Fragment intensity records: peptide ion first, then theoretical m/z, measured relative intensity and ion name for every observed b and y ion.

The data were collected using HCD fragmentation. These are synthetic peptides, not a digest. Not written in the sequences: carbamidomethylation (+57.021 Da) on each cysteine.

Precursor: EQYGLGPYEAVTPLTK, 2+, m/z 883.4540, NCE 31
147.113=11.68 = y1
248.160=19.47 = y2
258.108=55.96 = b2
361.245=1.94 = y3
421.172=5.66 = b3
458.297=100.00 = y4
478.193=4.27 = b4
559.345=57.91 = y5
559.808=16.72 = y10²⁺
588.319=14.59 = y11²⁺
591.277=8.29 = b5
658.413=12.37 = y6
729.451=11.08 = y7
754.903=5.81 = y14²⁺
858.493=15.33 = y8
1021.556=4.46 = y9
1037.457=2.60 = b9
1108.495=3.59 = b10
1118.609=41.85 = y10
1175.631=85.84 = y11
1288.715=2.30 = y12
1345.736=13.90 = y13
1508.800=16.74 = y14

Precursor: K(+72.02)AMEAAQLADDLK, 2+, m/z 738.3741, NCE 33
147.113=35.55 = y1
260.197=25.10 = y2
272.160=95.95 = b2
375.224=16.46 = y3
403.201=75.05 = b3
490.251=26.71 = y4
532.244=14.09 = b4
561.288=44.21 = y5
674.318=6.52 = b6
674.372=34.40 = y6
802.430=11.85 = y7
873.468=50.44 = y8
944.505=69.53 = y9
1073.547=55.03 = y10
1204.588=100.00 = y11
1275.625=40.41 = y12

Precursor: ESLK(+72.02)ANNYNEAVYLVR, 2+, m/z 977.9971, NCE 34
175.119=38.09 = y1
217.082=10.98 = b2
274.187=11.34 = y2
330.166=7.06 = b3
387.271=14.25 = y3
482.267=2.48 = y8²⁺
530.282=7.17 = b4
550.335=42.99 = y4
649.403=12.70 = y5
720.440=26.73 = y6
849.483=16.37 = y7
963.526=42.26 = y8
1126.589=44.78 = y9
1240.632=40.28 = y10
1354.675=84.03 = y11
1425.712=100.00 = y12
1625.828=16.54 = y13

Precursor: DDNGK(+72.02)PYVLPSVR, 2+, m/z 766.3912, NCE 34
175.119=4.23 = y1
231.061=4.12 = b2
274.187=0.58 = y2
345.104=2.29 = b3
361.219=0.64 = y3
402.126=9.69 = b4
458.272=16.83 = y4
465.774=0.87 = y8²⁺
565.832=0.56 = y9²⁺
571.356=10.71 = y5
602.242=2.63 = b5
670.425=4.70 = y6
833.488=4.03 = y7
930.541=100.00 = y8
1130.657=1.36 = y9
1187.678=2.38 = y10
1301.721=0.19 = y11

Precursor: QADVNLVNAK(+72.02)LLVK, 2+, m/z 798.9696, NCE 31
147.113=55.13 = y1
200.103=54.83 = b2
246.181=31.30 = y2
315.130=58.40 = b3
359.265=30.52 = y3
414.198=17.19 = b4
472.349=33.72 = y4
478.811=0.95 = y8²⁺
528.241=6.02 = b5
592.374=1.12 = y10²⁺
641.325=7.90 = b6
672.465=24.18 = y5
740.394=8.15 = b7
743.503=21.69 = y6
854.437=6.02 = b8
857.545=100.00 = y7
925.474=7.03 = b9
956.614=98.10 = y8
1069.698=51.07 = y9
1125.590=0.50 = b10
1183.741=62.45 = y10
1238.674=3.51 = b11
1282.809=13.94 = y11
1351.758=0.67 = b12
1397.836=18.03 = y12
1468.873=4.87 = y13

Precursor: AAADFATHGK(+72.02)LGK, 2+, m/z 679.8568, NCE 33
143.081=99.71 = b2
147.113=33.94 = y1
204.134=70.21 = y2
214.119=29.00 = b3
317.218=41.82 = y3
329.146=41.75 = b4
356.211=7.09 = y6²⁺
406.735=14.64 = y7²⁺
442.253=17.20 = y8²⁺
476.214=23.10 = b5
515.788=36.52 = y9²⁺
517.334=17.80 = y4
573.301=31.30 = y10²⁺
574.356=81.10 = y5
608.820=59.96 = y11²⁺
644.338=33.20 = y12²⁺
711.415=73.78 = y6
785.358=18.86 = b8
812.462=100.00 = y7
883.500=94.97 = y8
1030.568=59.77 = y9
1042.495=32.93 = b10
1145.595=50.93 = y10
1155.579=17.41 = b11
1212.601=17.15 = b12
1216.632=28.42 = y11
1287.669=8.32 = y12

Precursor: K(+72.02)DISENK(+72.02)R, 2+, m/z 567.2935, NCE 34
175.119=13.22 = y1
316.150=69.53 = b2
353.180=0.34 = y5²⁺
375.235=6.36 = y2
429.234=20.00 = b3
480.238=0.75 = b7²⁺
489.278=19.04 = y3
516.266=1.53 = b4
618.321=21.19 = y4
645.309=0.55 = b5
705.353=100.00 = y5
759.352=0.82 = b6
818.437=73.00 = y6
933.464=55.62 = y7
959.468=0.34 = b7